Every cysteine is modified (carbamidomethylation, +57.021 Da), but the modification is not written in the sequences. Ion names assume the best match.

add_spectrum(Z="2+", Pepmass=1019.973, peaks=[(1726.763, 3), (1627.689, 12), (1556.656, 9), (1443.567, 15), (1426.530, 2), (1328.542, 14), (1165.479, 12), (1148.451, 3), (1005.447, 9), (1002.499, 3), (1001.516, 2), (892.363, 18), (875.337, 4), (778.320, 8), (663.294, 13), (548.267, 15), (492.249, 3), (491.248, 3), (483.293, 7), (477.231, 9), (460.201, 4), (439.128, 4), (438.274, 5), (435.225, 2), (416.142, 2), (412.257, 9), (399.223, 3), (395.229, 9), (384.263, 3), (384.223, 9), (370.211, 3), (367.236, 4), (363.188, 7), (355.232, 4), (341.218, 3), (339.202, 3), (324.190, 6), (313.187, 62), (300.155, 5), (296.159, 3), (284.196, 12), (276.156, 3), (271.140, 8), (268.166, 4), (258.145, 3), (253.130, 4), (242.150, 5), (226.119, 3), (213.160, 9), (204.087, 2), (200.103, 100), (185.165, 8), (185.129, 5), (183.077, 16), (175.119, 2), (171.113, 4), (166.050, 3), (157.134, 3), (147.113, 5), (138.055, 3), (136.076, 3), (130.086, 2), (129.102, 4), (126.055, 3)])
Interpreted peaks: 147.113 y1 | 276.156 y2 | 363.188 y3 | 477.231 y4 | 548.267 y5 | 663.294 y6 | 778.320 y7 | 892.363 y8 | 1005.447 y9 | 1165.479 y10 | 1328.542 y11 | 1443.567 y12 | 1556.656 y13 | 1627.689 y14 | 1726.763 y15 | 200.103 b2 | 313.187 b3 | 412.257 b4 | 483.293 b5 | 129.102 y1-18 | 130.086 y1-17 | 258.145 y2-18 | 460.201 y4-17 | 875.337 y8-17 | 1148.451 y10-17 | 183.077 b2-17 | 296.159 b3-17 | 395.229 b4-17 | 384.263 a4 | 157.134 internal AL-28 | 171.113 internal VA | 185.129 internal AL | 185.165 internal LV-28 | 213.160 internal LV | 242.150 internal QL | 284.196 internal LVA | 300.155 internal ALD | 341.218 internal QLV | 399.223 internal VALD | 416.142 internal NDDA | 439.128 internal DYC | 136.076 imm. Y
Assignment: AQLVALDYCINDDANSEK
Certainty: confident
Alternative assignments: none found
Formula: C85H135N23O33S; Calculated mass: 2037.9313 Da; Share of listed intensity explained: 85%; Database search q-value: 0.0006; Protein: Glycine N-methyltransferase (LOC118263254, A0A2H1X293); Taxon: Spodoptera frugiperda; Residues whose order the peaks leave open: A1-Q2

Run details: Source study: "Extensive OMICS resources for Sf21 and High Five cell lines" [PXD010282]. Species in the dataset: Spodoptera frugiperda and Trichoplusia ni. Sample details: strain: Sf21; material: cells; extract: tryptic peptides, high pH reversed-phase prefractionated; method: MaxQuant Andromeda peak list, HCD FTMS. enzyme=trypsin. These are deconvoluted peaks, so an ion of higher charge, the precursor included, can appear at its 1+ m/z.